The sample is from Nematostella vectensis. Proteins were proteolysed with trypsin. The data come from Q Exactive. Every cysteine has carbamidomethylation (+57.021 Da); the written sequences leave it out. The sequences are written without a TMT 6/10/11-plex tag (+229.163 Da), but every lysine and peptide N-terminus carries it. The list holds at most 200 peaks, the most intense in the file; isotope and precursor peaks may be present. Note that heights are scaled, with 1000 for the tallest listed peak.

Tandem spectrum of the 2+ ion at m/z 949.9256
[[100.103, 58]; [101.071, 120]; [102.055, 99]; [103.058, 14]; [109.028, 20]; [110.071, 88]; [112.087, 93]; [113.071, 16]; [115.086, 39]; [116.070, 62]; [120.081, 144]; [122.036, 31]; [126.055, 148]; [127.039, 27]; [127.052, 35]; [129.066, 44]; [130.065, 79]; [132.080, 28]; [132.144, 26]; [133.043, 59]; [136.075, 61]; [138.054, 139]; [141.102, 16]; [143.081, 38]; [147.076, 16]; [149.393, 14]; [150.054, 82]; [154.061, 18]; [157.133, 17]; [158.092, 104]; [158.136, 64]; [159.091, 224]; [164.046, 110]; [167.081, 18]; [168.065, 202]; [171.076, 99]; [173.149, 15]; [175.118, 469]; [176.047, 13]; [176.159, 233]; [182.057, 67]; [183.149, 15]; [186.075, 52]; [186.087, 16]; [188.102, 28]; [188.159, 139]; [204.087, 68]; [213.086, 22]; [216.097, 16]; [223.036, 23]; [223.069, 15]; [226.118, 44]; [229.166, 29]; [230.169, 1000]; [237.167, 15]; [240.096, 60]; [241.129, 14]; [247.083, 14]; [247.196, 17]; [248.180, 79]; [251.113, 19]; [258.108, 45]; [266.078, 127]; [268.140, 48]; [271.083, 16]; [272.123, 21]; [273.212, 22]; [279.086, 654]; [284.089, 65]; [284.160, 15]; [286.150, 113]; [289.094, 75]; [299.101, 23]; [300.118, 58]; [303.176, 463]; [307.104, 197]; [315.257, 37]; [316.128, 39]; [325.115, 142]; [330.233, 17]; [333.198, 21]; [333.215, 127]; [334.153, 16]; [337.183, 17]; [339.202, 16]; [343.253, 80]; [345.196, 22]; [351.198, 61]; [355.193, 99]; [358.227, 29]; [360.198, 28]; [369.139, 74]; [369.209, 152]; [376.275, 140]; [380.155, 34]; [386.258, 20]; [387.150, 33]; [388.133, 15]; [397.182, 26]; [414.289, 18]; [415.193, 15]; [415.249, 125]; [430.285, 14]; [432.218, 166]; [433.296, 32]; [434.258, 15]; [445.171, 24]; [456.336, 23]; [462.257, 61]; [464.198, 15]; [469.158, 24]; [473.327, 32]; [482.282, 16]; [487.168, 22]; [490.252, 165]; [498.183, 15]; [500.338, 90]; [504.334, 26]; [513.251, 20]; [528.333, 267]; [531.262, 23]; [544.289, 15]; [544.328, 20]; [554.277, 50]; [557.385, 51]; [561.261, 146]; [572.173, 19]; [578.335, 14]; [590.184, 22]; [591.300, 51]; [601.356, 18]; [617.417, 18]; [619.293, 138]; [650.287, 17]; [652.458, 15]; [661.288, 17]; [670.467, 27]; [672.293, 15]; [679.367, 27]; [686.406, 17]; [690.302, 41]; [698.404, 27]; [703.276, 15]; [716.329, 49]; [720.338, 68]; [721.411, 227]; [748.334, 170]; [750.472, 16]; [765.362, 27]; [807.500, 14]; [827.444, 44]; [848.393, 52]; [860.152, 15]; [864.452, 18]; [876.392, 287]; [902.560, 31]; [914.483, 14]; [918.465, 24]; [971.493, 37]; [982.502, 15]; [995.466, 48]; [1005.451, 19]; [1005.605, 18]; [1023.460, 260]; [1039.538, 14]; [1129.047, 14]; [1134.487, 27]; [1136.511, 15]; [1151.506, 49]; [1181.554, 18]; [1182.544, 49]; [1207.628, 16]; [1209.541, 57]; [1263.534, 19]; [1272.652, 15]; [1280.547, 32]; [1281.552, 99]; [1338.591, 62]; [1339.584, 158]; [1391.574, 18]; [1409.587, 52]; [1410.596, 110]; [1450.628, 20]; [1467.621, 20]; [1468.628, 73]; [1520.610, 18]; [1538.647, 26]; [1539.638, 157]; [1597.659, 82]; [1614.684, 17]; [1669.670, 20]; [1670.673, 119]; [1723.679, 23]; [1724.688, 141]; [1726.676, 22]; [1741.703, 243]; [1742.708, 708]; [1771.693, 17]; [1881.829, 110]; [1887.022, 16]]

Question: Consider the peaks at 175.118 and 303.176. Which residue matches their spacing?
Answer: The step is 128.058; glutamine (Q) has residue mass 128.059 and matches it.

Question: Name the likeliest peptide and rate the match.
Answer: MEEEQFWEEEQR
Conf.: firm

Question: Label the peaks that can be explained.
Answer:
Imm-Q 101.071
Imm-E 102.055
Imm-E+i 103.058
Imm-R-17 112.087
Imm-F 120.081
y1-17 158.092
Imm-W 159.091
y1 175.118
cleaved tag 230.169
y2-17 286.150
y2 303.176
a1 333.215
EEQ-18 internal 369.139
EEQ internal 387.150
EEE internal 388.133
y3-17 415.193
y3 432.218
WEE internal 445.171
a2 462.257
b2 490.252
y4 561.261
a3 591.300
b3 619.293
y5-18 672.293
y5 690.302
a4 720.338
b4 748.334
a5 848.393
b5 876.392
a6 995.466
b6-18 1005.451
b6 1023.460
y8-17 1134.487
y8 1151.506
b7 1209.541
y9 1280.547
b8 1338.591
y10-18 1391.574
y10 1409.587
b9 1467.621
y11-18 1520.610

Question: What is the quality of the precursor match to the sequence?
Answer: The computed m/z is 949.9250; the error is therefore +0.6 ppm.